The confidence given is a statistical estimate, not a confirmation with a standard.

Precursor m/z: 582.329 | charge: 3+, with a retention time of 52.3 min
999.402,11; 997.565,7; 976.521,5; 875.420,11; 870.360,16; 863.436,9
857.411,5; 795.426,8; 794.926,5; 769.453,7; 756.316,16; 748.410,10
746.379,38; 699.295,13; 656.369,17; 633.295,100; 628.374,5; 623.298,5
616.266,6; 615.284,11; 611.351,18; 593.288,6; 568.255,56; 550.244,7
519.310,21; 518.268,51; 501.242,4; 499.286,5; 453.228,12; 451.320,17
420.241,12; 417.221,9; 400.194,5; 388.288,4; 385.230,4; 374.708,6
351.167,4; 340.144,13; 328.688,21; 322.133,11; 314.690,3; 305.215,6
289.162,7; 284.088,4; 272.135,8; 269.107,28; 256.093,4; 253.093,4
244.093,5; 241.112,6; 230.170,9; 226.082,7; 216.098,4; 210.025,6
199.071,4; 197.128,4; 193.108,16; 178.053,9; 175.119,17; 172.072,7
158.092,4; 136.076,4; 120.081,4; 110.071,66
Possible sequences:
- (tmtpro)-DVHLIDHC(cam)K(tmtpro) | 0.99
Modified residues: a TMTpro tag on the N-terminus, carbamidomethylation on C8 and a TMTpro tag on K9 | Calculated monoisotopic mass: 1743.9587 Da | Intensity explained: 29% | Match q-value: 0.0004 | Taxon: Mus musculus
Assigned peaks: 110.071: immonium H; 305.215: whole tag; 328.688: b3 2+; 374.708: y3 2+; 385.230: b4 2+; 420.241: b1; 451.320: y1; 499.286: b6 2+; 519.310: b2; 611.351: y2; 628.374: a3; 656.369: b3; 748.410: y3; 769.453: b4; 863.436: y4; 976.521: y5; 997.565: b6

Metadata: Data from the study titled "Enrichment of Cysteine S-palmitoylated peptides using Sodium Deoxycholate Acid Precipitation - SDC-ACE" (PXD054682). The study's record names Acyrthosiphon pisum and Mus musculus. Sample conditions: material: tissue membrane protein fraction (pooled TMT mix of six tissues); tmt channels: kidney, heart, brain, liver, brown adipose tissue, white adipose tissue (2 replicates each), tissue mixture; extract: SDC-ACE enriched de-palmitoylated peptides; method: TMTpro labelling, high pH RP fractionation, Orbitrap Exploris 480, HCD; fraction: high pH fraction 04. Peptides were produced with trypsin as the protease. The spectra were recorded with HCD fragmentation.